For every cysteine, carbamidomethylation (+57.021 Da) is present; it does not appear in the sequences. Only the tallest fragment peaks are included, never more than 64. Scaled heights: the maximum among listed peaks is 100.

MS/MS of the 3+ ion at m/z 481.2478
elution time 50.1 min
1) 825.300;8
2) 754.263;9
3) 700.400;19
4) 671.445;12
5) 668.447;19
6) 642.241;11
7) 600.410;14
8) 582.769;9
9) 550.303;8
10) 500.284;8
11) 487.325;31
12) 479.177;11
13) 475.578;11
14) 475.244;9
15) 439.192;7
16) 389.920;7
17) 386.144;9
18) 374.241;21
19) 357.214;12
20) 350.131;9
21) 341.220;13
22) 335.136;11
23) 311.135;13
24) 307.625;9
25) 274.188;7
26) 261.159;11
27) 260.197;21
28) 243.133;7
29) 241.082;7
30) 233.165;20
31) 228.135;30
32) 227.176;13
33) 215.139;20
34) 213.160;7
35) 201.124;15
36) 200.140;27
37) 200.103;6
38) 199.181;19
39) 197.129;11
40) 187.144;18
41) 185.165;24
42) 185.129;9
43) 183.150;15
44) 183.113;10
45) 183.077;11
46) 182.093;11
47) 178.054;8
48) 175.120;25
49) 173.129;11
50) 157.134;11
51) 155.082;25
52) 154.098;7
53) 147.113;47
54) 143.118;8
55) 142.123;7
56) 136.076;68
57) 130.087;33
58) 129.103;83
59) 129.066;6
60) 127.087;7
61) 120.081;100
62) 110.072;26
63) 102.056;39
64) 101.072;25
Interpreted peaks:
129.103	y1-H2O
136.076	Imm-Y
147.113	y1
102.056	Imm-E
130.087	y1-NH3
487.325	y4
101.072	a1
374.241	y3
260.197	y2
600.410	y5
311.135	b3-NH3
341.220	internal-LLN
357.214	y3-NH3
671.445	y6
183.077	b2-NH3
182.093	b2-H2O
475.578	precursor-NH3+++
754.263	b6-NH3
475.244	precursor-H2O+++
825.300	b7-NH3
200.103	b2
Proposed sequence: QAQEYEALLNIK with a sodium ion in place of a proton (+21.982 Da); the site is not settled, 0.90
Protein match: Keratin, type I cytoskeletal 18 (KRT18, P05783); Precursor neutral mass: 1440.722 Da

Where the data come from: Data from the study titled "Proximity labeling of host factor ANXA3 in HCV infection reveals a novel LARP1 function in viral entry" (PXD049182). Sample details: organism: Homo sapiens; hepatitis C virus; strain: Huh7.5; material: cell lysate streptavidin pull-down; extract: biotinylated proteins, streptavidin enrichment, in-gel trypsin digest. Enzyme: trypsin. Precursors were fragmented using HCD; instrument: Q Exactive.